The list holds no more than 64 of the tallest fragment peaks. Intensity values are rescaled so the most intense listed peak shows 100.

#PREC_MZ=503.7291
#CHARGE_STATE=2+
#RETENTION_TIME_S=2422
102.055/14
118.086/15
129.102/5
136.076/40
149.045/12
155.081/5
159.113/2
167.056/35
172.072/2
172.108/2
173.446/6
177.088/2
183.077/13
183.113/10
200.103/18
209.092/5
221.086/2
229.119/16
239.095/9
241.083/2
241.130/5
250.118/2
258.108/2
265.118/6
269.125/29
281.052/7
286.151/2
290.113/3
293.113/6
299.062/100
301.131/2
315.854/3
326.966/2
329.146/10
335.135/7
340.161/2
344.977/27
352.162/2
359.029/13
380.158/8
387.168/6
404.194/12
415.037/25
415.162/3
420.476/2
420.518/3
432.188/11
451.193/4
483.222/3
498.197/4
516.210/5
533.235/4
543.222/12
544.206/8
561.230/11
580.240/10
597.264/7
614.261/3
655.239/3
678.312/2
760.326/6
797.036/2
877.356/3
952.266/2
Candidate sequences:
1. AQEPGNYEV, high
Mass error: +3.3 ppm; Matched intensity: 35%; Cleavages seen: 6 of 8; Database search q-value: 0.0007; Species: Homo sapiens; Neutral mass: 1005.444 Da; Order not shown by the fragments: A1-Q2, P4-G5
Peak assignments: 102.06 Imm-E; 118.09 y1; 136.08 Imm-Y; 172.11 a2; 183.08 b2-17; 200.10 b2; 229.12 y2-18; 269.13 PGN internal; 329.15 b3; 335.14 GNY internal; 432.19 PGNY internal; 483.22 b5; 561.23 PGNYE internal; 580.24 b6-17; 597.26 b6; 678.31 y6; 760.33 b7

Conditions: The sample was obtained from Homo sapiens. Protease: none. Recorded on Orbitrap Fusion.